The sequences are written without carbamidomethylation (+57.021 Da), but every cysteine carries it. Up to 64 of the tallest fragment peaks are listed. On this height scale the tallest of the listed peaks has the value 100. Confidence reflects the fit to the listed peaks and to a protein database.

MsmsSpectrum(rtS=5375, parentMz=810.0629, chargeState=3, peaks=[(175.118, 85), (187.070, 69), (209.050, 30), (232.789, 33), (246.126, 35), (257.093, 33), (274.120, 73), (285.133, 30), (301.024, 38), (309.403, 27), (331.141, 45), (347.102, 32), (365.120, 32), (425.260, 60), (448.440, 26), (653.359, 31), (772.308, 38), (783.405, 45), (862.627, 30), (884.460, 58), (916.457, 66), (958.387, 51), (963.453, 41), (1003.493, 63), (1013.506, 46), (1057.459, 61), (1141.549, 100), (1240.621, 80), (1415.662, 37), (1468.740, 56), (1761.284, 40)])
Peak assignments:
* 1141.549 = y9
* 175.118 = y1
* 1240.621 = y10
* 274.120 = b2
* 187.070 = internal GE
* 1057.459 = b10-H2O
* 884.460 = y7
* 1468.740 = y12
* 1013.506 = y8
* 783.405 = y6
* 331.141 = b3
* 1415.662 = b13
* 246.126 = a2
* 347.102 = internal CGE
Possible sequences:
  LCGETEAAKDLVQETFLNAYR (probable)
Modified residues: only the fixed ones; Elemental formula: C105H166N28O36S; Source protein: Putative RNA polymerase sigma-E factor (Sigma-24) (NITMOv2_4588, A0A0K2GJ48); Residues: 41-61; Protein's organism: Nitrospira moscoviensis; Residues whose order the peaks leave open: L1-C2, E4-K9, D10-L11, F16-Y20

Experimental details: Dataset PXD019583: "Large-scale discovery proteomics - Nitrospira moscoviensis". Biological source: Nitrospira moscoviensis. Experimental condition: run type: fraction series; strain: M-1; genome: NZ_CP011801.1; material: cells; medium: NOB mineral salts medium with nitrite; setting: membrane bioreactor, steady state; extract: soluble protein fraction, high pH reversed-phase fractionated; fraction: high pH fraction 8. Cleavage enzyme: trypsin. For these measurements the instrument was Q Exactive.